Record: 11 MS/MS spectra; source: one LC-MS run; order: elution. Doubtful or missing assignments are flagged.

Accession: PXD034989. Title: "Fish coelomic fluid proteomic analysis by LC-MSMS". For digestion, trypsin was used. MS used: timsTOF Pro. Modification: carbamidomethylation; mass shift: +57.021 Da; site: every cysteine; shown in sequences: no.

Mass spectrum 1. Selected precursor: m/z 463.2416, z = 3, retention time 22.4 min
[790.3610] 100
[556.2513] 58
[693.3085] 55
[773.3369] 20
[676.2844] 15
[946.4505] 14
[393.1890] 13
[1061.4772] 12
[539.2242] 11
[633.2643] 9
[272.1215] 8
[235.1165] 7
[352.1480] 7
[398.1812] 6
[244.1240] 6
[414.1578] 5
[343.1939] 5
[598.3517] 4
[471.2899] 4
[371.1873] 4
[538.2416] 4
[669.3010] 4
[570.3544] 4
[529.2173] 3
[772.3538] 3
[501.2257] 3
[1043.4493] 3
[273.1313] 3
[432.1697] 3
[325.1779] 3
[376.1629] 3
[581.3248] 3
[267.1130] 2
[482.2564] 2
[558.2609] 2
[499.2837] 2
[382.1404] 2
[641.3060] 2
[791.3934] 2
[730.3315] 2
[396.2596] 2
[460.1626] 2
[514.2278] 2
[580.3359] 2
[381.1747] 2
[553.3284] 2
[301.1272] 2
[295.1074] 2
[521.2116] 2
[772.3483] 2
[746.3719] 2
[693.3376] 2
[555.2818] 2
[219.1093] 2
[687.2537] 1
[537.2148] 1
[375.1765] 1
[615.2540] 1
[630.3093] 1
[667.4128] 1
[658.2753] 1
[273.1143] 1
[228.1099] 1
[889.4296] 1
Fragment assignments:
- 393.1890: y_3 +MSR
- 556.2513: y_4 +Y
- 693.3085: y_5 +H
- 790.3610: y_6 +P
- 889.4296: y_7 +V
- 946.4505: y_8 +G
- 1061.4772: y_9 +D
- 630.3093: y_11++ +VV
- 499.2837: b_5
- 598.3517: b_6 +V
- 375.1765: y_3-H2O
- 376.1629: y_3-NH3
- 538.2416: y_4-H2O
- 539.2242: y_4-NH3
- 676.2844: y_5-NH3
- 772.3538: y_6-H2O
- 773.3369: y_6-NH3
- 482.2564: b_5-NH3
- 580.3359: b_6-H2O
- 581.3248: b_6-NH3
- 471.2899: a_5
- 570.3544: a_6
- 235.1165: internal-PH
- 267.1130: internal-YM-CO
- 272.1215: internal-VDG
- 273.1313: internal-HY-CO
- 295.1074: internal-YM
- 301.1272: internal-HY
- 371.1873: internal-VVDG
- 382.1404: internal-YMS
- 398.1812: internal-PHY
- 432.1697: internal-HYM
- 529.2173: internal-PHYM
Best match: KVVDGVPHYMSR (prob. 0.99)

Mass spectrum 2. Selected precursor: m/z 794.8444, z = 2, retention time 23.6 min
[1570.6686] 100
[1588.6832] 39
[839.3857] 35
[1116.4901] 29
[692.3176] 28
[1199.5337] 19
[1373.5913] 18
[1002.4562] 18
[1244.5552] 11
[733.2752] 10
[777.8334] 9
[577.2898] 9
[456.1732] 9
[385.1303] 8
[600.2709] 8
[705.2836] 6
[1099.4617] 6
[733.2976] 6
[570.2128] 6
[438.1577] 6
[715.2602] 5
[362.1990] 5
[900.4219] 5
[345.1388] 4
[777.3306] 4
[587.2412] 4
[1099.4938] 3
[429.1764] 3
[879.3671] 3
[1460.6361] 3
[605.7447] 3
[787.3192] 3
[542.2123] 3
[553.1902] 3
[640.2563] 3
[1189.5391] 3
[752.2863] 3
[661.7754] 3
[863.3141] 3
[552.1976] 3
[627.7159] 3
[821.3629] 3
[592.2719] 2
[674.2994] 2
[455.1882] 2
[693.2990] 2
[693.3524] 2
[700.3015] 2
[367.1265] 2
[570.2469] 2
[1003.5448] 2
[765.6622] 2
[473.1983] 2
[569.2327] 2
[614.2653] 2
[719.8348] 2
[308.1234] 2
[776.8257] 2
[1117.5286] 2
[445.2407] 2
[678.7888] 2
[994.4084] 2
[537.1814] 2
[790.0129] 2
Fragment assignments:
- 362.1990: y_3 +SQK
- 577.2898: y_5 +NT
- 692.3176: y_6 +D
- 839.3857: y_7 +F
- 1002.4562: y_8 +Y
- 1116.4901: y_9 +N
- 1244.5552: y_11 +GA
- 1373.5913: y_12 +E
- 1460.6361: y_13 +S
- 345.1388: b_3 +QSE
- 473.1983: b_5 +GA
- 587.2412: b_6 +N
- 445.2407: y_4-H2O
- 674.2994: y_6-H2O
- 821.3629: y_7-H2O
- 1099.4617: y_9-NH3
- 614.2653: y_11-NH3++
- 678.7888: y_12-NH3++
- 385.1303: b_4-NH3
- 455.1882: b_5-H2O
- 456.1732: b_5-NH3
- 569.2327: b_6-H2O
- 570.2128: b_6-NH3
- 733.2752: b_7-NH3
- 879.3671: b_8-H2O
- 1588.6832: prec
Best match: QSEGANYFDNTSQK (prob. 0.99)

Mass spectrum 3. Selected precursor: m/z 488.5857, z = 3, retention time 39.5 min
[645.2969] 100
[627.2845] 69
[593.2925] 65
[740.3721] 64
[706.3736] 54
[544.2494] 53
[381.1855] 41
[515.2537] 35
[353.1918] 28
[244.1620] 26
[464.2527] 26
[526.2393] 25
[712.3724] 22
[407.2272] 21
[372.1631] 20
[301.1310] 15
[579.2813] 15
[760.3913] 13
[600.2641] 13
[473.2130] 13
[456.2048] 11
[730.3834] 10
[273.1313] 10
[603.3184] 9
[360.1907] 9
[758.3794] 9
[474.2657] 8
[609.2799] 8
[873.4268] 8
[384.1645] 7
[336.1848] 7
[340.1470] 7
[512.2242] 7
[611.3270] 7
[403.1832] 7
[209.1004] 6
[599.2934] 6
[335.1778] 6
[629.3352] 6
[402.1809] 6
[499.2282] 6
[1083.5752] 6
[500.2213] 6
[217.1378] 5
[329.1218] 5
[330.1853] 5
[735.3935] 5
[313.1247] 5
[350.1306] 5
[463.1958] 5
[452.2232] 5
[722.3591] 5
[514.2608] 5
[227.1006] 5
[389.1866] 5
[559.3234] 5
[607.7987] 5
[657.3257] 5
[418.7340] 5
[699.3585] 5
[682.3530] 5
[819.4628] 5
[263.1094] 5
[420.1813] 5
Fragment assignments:
- 244.1620: y_2 +PK
- 407.2272: y_3 +Y
- 464.2527: y_4 +G
- 593.2925: y_5 +E
- 706.3736: y_6 +I
- 819.4628: y_7 +L
- 1083.5752: y_9 +YT
- 381.1855: b_4
- 544.2494: b_5 +Y
- 645.2969: b_6 +T
- 758.3794: b_7 +L
- 526.2393: b_5-H2O
- 627.2845: b_6-H2O
- 740.3721: b_7-H2O
- 353.1918: a_4
- 730.3834: a_7
- 209.1004: internal-AH
- 273.1313: internal-HY-CO
- 301.1310: internal-HY
- 350.1306: internal-EGY
- 372.1631: internal-AHY
- 473.2130: internal-AHYT
Best match: TAAHYTLIEGYPK (prob. 0.99)

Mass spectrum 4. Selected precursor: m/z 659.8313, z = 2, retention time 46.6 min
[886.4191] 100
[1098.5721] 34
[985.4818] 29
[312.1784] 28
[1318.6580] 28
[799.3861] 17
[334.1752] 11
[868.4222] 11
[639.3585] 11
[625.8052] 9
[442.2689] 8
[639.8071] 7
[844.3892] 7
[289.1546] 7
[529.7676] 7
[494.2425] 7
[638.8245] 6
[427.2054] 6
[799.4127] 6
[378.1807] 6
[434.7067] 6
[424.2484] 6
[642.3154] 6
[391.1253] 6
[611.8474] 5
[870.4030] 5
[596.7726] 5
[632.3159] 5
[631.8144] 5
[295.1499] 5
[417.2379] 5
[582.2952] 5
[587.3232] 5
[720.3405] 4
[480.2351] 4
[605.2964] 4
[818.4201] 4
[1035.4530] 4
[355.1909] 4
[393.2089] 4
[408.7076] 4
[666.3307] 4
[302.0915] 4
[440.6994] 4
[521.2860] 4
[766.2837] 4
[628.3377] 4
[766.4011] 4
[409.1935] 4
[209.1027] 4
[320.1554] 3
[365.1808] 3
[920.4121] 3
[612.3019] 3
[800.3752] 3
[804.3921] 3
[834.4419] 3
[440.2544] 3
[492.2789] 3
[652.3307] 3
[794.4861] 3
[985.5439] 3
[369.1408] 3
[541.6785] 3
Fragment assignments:
- 312.1784: y_2 +HR
- 427.2054: y_3 +D
- 639.3585: y_5 +LV
- 799.3861: y_6 +C
- 886.4191: y_7 +S
- 985.4818: y_8 +V
- 1098.5721: y_9 +L
- 334.1752: b_3 +GYL
- 295.1499: y_2-NH3
- 409.1935: y_3-H2O
- 434.7067: y_7-H2O++
- 1318.6580: prec
Best match: GYLVSCLVDHR (prob. 0.99)

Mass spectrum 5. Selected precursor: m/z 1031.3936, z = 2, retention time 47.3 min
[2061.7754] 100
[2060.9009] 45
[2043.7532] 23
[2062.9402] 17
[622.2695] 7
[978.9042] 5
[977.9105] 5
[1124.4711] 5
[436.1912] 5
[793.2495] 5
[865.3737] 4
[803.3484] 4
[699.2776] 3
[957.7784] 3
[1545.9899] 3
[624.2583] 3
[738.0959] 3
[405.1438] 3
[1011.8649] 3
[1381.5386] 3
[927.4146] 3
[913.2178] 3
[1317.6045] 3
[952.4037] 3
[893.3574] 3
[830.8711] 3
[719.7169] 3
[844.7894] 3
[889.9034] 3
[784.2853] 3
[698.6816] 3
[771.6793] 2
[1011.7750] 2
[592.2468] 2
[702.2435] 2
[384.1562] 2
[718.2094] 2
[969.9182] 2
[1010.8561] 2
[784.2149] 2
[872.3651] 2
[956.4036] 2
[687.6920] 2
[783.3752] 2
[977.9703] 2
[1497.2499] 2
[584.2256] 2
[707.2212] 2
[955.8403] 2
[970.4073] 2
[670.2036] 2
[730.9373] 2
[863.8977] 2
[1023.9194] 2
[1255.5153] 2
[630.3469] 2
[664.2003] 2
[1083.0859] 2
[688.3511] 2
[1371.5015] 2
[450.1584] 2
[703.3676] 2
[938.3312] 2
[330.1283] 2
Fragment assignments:
- 436.1912: y_3 +M(+15.99)NR
- 622.2695: y_4 +W
- 865.3737: y_6 +GW
- 952.4037: y_7 +S
- 1124.4711: y_9 +DG
- 1381.5386: y_11 +EQ
- 450.1584: b_4
- 938.3312: b_8
- 664.2003: b_6-NH3
- 793.2495: b_7-NH3
- 2061.7754: prec
Best match: YDGNCAEQDGSGWWM(+15.99)NR (prob. 0.90)

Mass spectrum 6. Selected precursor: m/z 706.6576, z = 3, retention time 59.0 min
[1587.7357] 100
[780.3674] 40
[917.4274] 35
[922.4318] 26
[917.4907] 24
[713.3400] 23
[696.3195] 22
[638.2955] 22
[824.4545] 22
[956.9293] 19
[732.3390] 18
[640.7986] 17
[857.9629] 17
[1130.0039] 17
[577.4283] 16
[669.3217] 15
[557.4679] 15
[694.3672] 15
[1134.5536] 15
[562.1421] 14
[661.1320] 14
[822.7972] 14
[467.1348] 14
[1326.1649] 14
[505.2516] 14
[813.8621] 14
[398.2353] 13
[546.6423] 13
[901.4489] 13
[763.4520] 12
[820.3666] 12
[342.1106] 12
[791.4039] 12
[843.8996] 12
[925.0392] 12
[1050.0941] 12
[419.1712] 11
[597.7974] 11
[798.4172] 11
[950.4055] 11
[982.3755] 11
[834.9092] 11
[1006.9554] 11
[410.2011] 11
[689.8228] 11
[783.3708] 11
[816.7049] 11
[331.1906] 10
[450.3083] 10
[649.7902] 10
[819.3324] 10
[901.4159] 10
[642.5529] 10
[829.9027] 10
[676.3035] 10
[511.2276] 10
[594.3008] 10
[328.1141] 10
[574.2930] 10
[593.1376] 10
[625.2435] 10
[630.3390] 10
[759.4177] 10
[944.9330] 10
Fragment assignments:
- 594.3008: y_4
- 780.3674: y_5 +W
- 917.4274: y_6 +H
- 669.3217: y_10++
- 1587.7357: y_12 +YS
- 843.8996: y_13++ +V
- 901.4159: y_14++ +D
- 834.9092: y_13-H2O++
- 956.9293: y_15-NH3++
- 676.3035: b_6-H2O
Best match: TSQDVYSGSYLHWYQQR (prob. 0.90)

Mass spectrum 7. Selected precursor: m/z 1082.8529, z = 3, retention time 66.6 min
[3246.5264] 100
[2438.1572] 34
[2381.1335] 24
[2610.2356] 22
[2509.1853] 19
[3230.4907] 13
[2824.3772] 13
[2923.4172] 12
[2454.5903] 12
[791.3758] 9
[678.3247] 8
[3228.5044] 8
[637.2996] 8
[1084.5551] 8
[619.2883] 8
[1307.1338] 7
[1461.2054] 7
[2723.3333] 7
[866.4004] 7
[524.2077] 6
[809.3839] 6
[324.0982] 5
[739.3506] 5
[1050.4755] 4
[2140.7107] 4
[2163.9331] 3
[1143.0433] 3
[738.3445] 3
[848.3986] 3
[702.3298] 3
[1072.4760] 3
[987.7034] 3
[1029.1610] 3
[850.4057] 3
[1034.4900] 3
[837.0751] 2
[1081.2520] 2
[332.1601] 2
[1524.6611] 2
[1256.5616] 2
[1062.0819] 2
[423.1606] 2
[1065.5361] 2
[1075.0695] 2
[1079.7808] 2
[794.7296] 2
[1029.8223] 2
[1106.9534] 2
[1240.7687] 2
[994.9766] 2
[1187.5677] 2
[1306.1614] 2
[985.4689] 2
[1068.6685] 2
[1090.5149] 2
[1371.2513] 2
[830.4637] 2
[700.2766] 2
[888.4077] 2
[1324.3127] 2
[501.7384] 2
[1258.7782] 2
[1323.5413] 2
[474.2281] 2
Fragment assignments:
- 501.7384: y_9++
- 1187.5677: y_12 +AGG
- 678.3247: y_14++ +PA
- 1050.4755: y_20++
- 2381.1335: y_23 +PAL
- 2438.1572: y_24 +G
- 2509.1853: y_25 +A
- 2610.2356: y_26 +T
- 2723.3333: y_27 +L
- 2824.3772: y_28 +T
- 2923.4172: y_29 +V
- 324.0982: b_2 +YC
- 423.1606: b_3 +V
- 524.2077: b_4 +T
- 637.2996: b_5 +L
- 738.3445: b_6 +T
- 809.3839: b_7 +A
- 866.4004: b_8 +G
- 1034.4900: b_10 +PA
- 619.2883: b_5-H2O
- 791.3758: b_7-H2O
- 848.3986: b_8-H2O
- 3246.5264: prec
Best match: YCVTLTAGPALCLQQSQPAAGGTGLHSTACR (prob. 0.90)

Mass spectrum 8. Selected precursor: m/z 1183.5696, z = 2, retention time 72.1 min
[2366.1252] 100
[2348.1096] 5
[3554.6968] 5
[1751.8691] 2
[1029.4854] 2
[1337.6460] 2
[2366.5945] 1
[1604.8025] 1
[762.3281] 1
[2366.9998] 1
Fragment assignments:
- 1337.6460: y_12
- 1604.8025: y_15 +PGI
- 1751.8691: y_16 +F
- 762.3281: b_6
- 1029.4854: b_9 +PGI
- 2366.1252: prec
Best match: EIQEDFPGIPTHLDAAVECPK (prob. 0.60)

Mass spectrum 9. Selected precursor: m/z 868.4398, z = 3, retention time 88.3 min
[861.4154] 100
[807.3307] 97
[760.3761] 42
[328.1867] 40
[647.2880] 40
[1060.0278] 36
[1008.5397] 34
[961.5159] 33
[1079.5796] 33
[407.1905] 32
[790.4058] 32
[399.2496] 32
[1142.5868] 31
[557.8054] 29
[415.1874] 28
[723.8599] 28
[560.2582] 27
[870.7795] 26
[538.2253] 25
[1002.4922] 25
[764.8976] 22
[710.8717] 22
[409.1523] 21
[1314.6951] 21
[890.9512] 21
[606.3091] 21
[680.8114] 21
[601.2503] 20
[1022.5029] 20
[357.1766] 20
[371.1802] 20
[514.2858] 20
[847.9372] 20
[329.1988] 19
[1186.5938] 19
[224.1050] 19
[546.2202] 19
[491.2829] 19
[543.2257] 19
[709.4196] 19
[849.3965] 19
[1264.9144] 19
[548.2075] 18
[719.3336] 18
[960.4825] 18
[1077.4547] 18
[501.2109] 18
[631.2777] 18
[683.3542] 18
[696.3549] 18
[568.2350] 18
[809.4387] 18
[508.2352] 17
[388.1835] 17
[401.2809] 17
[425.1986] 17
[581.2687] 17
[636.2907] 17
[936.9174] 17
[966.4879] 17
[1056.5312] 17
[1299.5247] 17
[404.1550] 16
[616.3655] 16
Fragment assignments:
- 560.2582: y_5
- 647.2880: y_6 +S
- 760.3761: y_7 +L
- 861.4154: y_8 +T
- 960.4825: y_9 +V
- 328.1867: b_3 +DVI
- 1186.5938: b_11
- 543.2257: y_5-NH3
- 1002.4922: y_19-NH3++
- 357.1766: internal-AIGD
Best match: DVIASPLQQAYAIGDTVTLSCPAGR (prob. 0.90)

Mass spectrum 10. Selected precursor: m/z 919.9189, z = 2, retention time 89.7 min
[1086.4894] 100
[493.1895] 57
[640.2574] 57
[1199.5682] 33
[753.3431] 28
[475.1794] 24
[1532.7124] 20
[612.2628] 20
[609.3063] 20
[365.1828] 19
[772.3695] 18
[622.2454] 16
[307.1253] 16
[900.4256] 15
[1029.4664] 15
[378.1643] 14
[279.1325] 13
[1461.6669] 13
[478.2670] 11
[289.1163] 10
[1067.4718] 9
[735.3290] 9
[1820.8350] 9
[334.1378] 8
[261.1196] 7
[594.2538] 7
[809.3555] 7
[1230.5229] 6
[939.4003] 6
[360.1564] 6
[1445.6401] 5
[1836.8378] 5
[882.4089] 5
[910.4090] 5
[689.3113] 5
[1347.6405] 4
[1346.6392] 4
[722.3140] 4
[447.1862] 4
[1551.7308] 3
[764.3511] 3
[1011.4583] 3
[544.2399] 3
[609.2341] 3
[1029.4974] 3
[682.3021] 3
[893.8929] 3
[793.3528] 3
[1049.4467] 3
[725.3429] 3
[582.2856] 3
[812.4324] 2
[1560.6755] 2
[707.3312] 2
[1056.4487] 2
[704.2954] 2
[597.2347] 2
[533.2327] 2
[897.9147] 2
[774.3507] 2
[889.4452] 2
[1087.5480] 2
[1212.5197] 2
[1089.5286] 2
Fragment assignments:
- 1086.4894: y_9
- 1199.5682: y_10 +I
- 1346.6392: y_11 +F
- 493.1895: b_4
- 640.2574: b_5 +F
- 753.3431: b_6 +I
- 475.1794: b_4-H2O
- 622.2454: b_5-H2O
- 735.3290: b_6-H2O
- 612.2628: a_5
- 725.3429: a_6
- 1347.6405: y_11 isotope
Best match: CNAFFIDLVSSMCFK (prob. 0.60)

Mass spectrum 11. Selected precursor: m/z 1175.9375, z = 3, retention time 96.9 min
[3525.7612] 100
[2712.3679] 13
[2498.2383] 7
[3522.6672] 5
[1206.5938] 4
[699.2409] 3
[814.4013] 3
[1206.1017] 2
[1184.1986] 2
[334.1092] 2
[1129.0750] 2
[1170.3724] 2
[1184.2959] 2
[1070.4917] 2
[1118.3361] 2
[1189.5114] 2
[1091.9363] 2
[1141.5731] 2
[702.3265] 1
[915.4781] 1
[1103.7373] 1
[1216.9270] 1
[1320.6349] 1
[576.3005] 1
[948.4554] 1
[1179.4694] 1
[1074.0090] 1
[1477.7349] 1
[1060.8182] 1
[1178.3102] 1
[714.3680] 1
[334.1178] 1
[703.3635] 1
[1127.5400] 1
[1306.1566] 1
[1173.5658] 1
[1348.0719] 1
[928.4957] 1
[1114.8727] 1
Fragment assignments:
- 1129.0750: y_20++
- 1206.1017: y_22++ +PG
- 2498.2383: y_23 +S
- 1306.1566: y_24++ +I
- 2712.3679: y_25 +T
- 814.4013: b_8
- 915.4781: b_9 +T
- 1173.5658: b_23-NH3++
- 3525.7612: prec
- 1206.5938: y_22++ isotope
Best match: ALAGCDLLTISPGLLAELSQDHSTVTEMLNVEK (prob. 0.60)